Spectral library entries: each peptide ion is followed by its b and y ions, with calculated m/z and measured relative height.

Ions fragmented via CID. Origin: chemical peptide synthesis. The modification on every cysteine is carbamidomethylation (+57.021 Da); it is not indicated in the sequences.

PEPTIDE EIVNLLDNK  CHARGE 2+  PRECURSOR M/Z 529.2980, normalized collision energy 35
489.267,1000 [y4] / 376.183,870 [y3] / 716.394,860 [y6] / 815.462,410 [y7] / 408.235,390 [y7++] / 602.351,360 [y5] / 261.156,250 [y2] / 243.134,150 [b2]
682.413,140 [b6] / 358.701,120 [y6++] / 456.245,110 [b4] / 797.440,100 [b7] / 569.329,80 [b5] / 342.202,60 [b3] / 464.777,20 [y8++] / 911.483,10 [b8]

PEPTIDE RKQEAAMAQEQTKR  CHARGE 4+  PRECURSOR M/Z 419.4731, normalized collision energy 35
496.253,1000 [y8++] / 532.320,558 [y4] / 531.772,519 [y9++] / 506.928,442 [y13+++] / 430.733,404 [y7++] / 404.262,365 [y3] / 567.290,346 [y10++] / 413.262,192 [b3]
175.119,154 [y1] / 395.214,154 [y6++] / 408.213,154 [b7++] / 507.761,154 [b9++] / 661.363,154 [y5] / 307.174,96 [b5++] / 458.226,96 [b12+++] / 263.812,77 [y6+++]
272.478,77 [b7+++] / 285.203,77 [b2] / 342.693,77 [b6++] / 443.732,77 [b8++] / 500.924,77 [b13+++] / 542.305,77 [b4] / 572.282,77 [b10++] / 271.656,58 [b4++]
303.214,58 [y2] / 331.185,58 [y5++] / 378.529,58 [y10+++] / 631.812,58 [y11++] / 202.634,38 [y3++] / 266.664,38 [y4++] / 338.843,38 [b9+++] / 354.850,38 [y9+++]
381.857,38 [b10+++] / 613.342,38 [b5] / 686.836,38 [b12++] / 789.421,38 [y6] / 228.798,19 [b6+++] / 464.230,19 [y12+++] / 684.379,19 [b6] / 860.458,19 [y7]

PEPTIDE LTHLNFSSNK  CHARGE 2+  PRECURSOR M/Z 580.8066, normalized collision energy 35
473.741,1000 [y8++] / 696.331,220 [y6] / 809.415,200 [y7] / 524.265,170 [y9++] / 465.282,90 [b4] / 352.198,80 [b3] / 946.474,80 [y8] / 435.220,40 [y4]
726.393,40 [b6] / 507.754,30 [b9++] / 348.188,20 [y3] / 813.425,20 [b7] / 1014.500,20 [b9] / 290.166,10 [b5++] / 900.457,10 [b8]

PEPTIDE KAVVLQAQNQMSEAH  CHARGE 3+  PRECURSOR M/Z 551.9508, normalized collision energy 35
540.812,1000 [b10++] / 574.229,970 [y5] / 443.188,790 [y4] / 511.360,550 [b5] / 639.419,530 [b6] / 816.331,520 [y7] / 398.276,440 [b4] / 572.246,370 [y10++]
628.788,370 [y11++] / 356.156,350 [y3] / 606.332,340 [b11++] / 508.217,260 [y9++] / 702.288,260 [y6] / 710.456,240 [b7] / 419.761,230 [b8++] / 678.322,230 [y12++]
838.515,230 [b8] / 476.782,220 [b9++] / 408.669,180 [y7++] / 749.888,170 [b14++] / 320.213,160 [b6++] / 763.375,160 [y14++] / 472.698,150 [y8++] / 299.208,120 [b3]
227.114,100 [y2] / 649.848,90 [b12++] / 714.369,90 [b13++] / 1015.426,80 [y9] / 944.389,70 [y8] / 952.557,70 [b9] / 200.139,60 [b2] / 351.647,50 [y6++]
727.856,50 [y13++] / 287.618,40 [y5++] / 156.077,20 [y1] / 256.184,20 [b5++] / 1080.616,20 [b10]

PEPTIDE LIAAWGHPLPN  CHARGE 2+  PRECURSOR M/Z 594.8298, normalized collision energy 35
959.546,1000 [b9] / 962.484,816 [y9] / 577.309,684 [y5] / 481.746,526 [y9++] / 528.803,447 [b10++] / 634.331,447 [y6] / 612.350,421 [b6] / 820.410,421 [y7]
230.114,290 [y2] / 555.329,290 [b5] / 891.447,290 [y8] / 227.175,263 [b2] / 538.288,263 [y10++] / 369.250,211 [b4] / 298.213,132 [b3] / 440.250,132 [y4]
480.277,132 [b9++] / 749.409,132 [b7] / 1056.599,79 [b10] / 343.198,53 [y3] / 423.735,53 [b8++] / 410.709,26 [y7++] / 846.462,26 [b8]

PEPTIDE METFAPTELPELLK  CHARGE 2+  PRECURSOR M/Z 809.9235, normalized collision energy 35
1039.603,1000 [y9] / 1110.641,230 [y10] / 580.244,170 [b5] / 599.376,110 [y5] / 712.460,70 [y6] / 1020.471,70 [b9] / 1257.709,50 [y11] / 362.138,40 [b3]
520.305,40 [y9++] / 555.824,40 [y10++] / 778.344,40 [b7] / 1358.757,40 [y12] / 841.503,30 [y7] / 907.387,30 [b8] / 1359.650,30 [b12] / 1472.734,30 [b13]
261.090,20 [b2] / 509.206,20 [b4] / 744.403,20 [y13++] / 942.551,20 [y8] / 1246.566,20 [b11]

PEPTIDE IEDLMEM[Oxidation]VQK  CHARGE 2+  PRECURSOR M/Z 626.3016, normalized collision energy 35
1009.469,1000 [y8] / 781.358,466 [y6] / 1105.490,318 [b9] / 243.134,250 [b2] / 358.161,239 [b3] / 977.432,227 [b8] / 650.318,216 [y5] / 505.238,159 [y8++]
894.442,159 [y7] / 374.240,136 [y3] / 471.245,125 [b4] / 878.363,125 [b7] / 569.760,102 [y9++] / 602.285,102 [b5] / 521.275,91 [y4] / 275.171,80 [y2]
1138.512,80 [y9] / 731.328,45 [b6]

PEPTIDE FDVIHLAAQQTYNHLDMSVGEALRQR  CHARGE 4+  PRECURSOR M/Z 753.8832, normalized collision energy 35
846.759,1000 [y22+++] / 801.073,850 [y21+++] / 739.699,600 [y19+++] / 687.862,590 [y12++] / 894.944,530 [y15++] / 631.320,460 [y11++] / 945.468,460 [y16++] / 813.412,450 [y14++]
763.378,390 [y20+++] / 725.398,370 [b6] / 573.806,310 [y10++] / 1009.497,300 [y17++] / 884.454,290 [y23+++] / 796.435,250 [b7] / 946.805,250 [b25+++] / 1144.564,250 [y20++]
612.314,210 [b5] / 362.171,160 [b3] / 917.477,160 [y24+++] / 814.390,150 [b22+++] / 928.532,140 [y8] / 867.472,130 [b8] / 612.822,120 [b11++] / 933.960,120 [b16++]
630.648,110 [y16+++] / 1109.045,110 [y19++] / 504.596,100 [y13+++] / 819.905,100 [b14++] / 263.103,90 [b2] / 584.634,90 [b15+++] / 596.965,90 [y15+++] / 876.447,90 [b15++]
995.531,90 [b9] / 673.334,80 [y17+++] / 1073.526,80 [y18++] / 1146.605,80 [y10] / 728.690,70 [b19+++] / 542.611,60 [y14+++] / 716.020,60 [y18+++] / 904.118,60 [b24+++]
322.204,50 [y5++] / 363.203,50 [b6++] / 622.976,50 [b16+++] / 666.656,50 [b17+++] / 955.819,50 [y25+++] / 508.286,40 [y9++] / 643.400,40 [y5] / 756.391,40 [y13++]
999.481,40 [b17++] / 1123.589,40 [b10] / 1201.106,40 [y21++] / 475.255,30 [b4] / 694.354,30 [b12++] / 695.667,30 [b18+++] / 790.711,30 [b21+++] / 829.464,30 [y7]
303.178,20 [y2] / 415.236,20 [y7++] / 434.240,20 [b8++] / 498.269,20 [b9++] / 562.298,20 [b10++] / 572.363,20 [y4] / 852.085,20 [b23+++] / 1015.564,20 [y9]
1092.531,20 [b19++] / 1185.563,20 [b21++] / 1224.637,20 [b11] / 1501.743,20 [b13] / 459.279,10 [y3] / 464.770,10 [y8++]

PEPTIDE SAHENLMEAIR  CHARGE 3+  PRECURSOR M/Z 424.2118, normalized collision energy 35
488.283,1000 [y4] / 392.176,560 [b7++] / 359.240,320 [y3] / 652.305,270 [b6] / 456.698,210 [b8++] / 310.165,200 [y5++] / 619.323,160 [y5] / 326.656,130 [b6++]
492.216,90 [b9++] / 288.203,80 [y2] / 175.119,70 [y1] / 366.707,50 [y6++] / 244.645,40 [y4++] / 296.135,40 [b3] / 539.221,40 [b5] / 783.345,40 [b7]
159.076,30 [b2] / 548.758,20 [b10++] / 556.779,20 [y9++] / 592.298,20 [y10++] / 213.093,10 [b4++] / 270.114,10 [b5++]

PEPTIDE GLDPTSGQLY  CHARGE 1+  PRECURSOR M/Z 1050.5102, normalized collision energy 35
869.436,1000 [b9] / 765.378,440 [y7] / 756.352,380 [b8] / 880.405,140 [y8] / 567.277,50 [y5] / 571.272,50 [b6] / 628.294,40 [b7]

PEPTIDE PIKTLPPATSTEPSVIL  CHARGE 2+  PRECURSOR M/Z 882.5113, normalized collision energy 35
1211.652,1000 [y12] / 816.964,740 [b16++] / 553.371,670 [b5] / 760.422,520 [b15++] / 1236.683,500 [b12] / 818.513,370 [b8] / 528.339,260 [y5] / 554.324,250 [b11++]
919.561,190 [b9] / 650.424,130 [b6] / 710.888,90 [b14++] / 845.461,90 [y8] / 1114.599,90 [y11] / 339.239,80 [b3] / 667.372,70 [b13++] / 1519.837,70 [b15]
440.287,60 [b4] / 747.476,60 [b7] / 1006.593,60 [b10] / 1107.641,60 [b11] / 777.443,50 [y15++] / 946.509,50 [y9] / 657.382,40 [y6] / 833.985,40 [y16++]
758.429,30 [y7] / 503.800,20 [b10++] / 618.845,20 [b12++] / 1017.546,20 [y10] / 1324.736,20 [y13] / 1425.784,20 [y14] / 344.254,10 [y3] / 1420.768,10 [b14]
1553.879,10 [y15]

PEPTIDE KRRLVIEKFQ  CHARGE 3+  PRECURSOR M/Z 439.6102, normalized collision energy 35
585.877,1000 [b9++] / 512.343,951 [b8++] / 594.864,738 [y9++] / 448.295,541 [b7++] / 382.221,394 [y6++] / 147.076,361 [y1] / 422.240,229 [y3] / 554.389,213 [b4]
294.145,197 [y2] / 383.774,82 [b6++] / 551.282,82 [y4] / 664.366,82 [y5] / 516.814,66 [y8++] / 221.156,49 [b3++] / 327.232,49 [b5++] / 277.698,33 [b4++]
332.687,33 [y5++] / 285.203,16 [b2]